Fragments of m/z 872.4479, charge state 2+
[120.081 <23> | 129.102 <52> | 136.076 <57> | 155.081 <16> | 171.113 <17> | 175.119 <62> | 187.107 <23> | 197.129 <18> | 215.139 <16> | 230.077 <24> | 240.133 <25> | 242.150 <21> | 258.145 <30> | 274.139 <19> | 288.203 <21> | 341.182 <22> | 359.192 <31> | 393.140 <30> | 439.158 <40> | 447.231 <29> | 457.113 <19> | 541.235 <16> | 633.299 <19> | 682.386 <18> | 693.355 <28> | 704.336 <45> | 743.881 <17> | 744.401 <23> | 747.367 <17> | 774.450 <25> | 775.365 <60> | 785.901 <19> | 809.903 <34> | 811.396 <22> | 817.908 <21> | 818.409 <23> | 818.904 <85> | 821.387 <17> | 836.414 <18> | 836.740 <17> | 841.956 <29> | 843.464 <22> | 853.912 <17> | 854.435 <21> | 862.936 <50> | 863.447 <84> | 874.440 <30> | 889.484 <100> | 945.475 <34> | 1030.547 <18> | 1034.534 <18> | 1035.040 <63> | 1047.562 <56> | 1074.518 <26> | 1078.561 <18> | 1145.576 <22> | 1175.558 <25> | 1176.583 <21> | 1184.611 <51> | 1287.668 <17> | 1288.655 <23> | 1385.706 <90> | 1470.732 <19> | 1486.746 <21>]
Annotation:
175.119 y1+ +R
447.231 y4+ +SQG
633.299 y6+ +AD
704.336 y7+ +A
775.365 y8+ +A
874.440 y9+ +V
945.475 y10+ +A
1074.518 y11+ +E
1175.558 y12+ +T
1288.655 y13+ +L
1385.706 y14+ +P
693.355 y14++
1486.746 y15+ +T
743.881 y15++
258.145 b2+ +[Acetyl]-SK
359.192 b3+ +T
240.133 b2-H2O+
341.182 b3-H2O+
863.447 prec-H2O++
242.150 AVA internal
Assignment: [Acetyl]-SKTPLTEAVAAADSQGR (moderate); else SK[Acetyl]TPLTEAVAAADSQGR (very low)
Positional isomers that this scan does not fully resolve.

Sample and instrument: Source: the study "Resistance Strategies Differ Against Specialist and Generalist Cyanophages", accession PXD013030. Experimental condition: organism: Synechococcus; treatment: cyanophage infection. Enzyme used for proteolysis: trypsin. Recorded with HCD fragmentation (instrument: Q Exactive).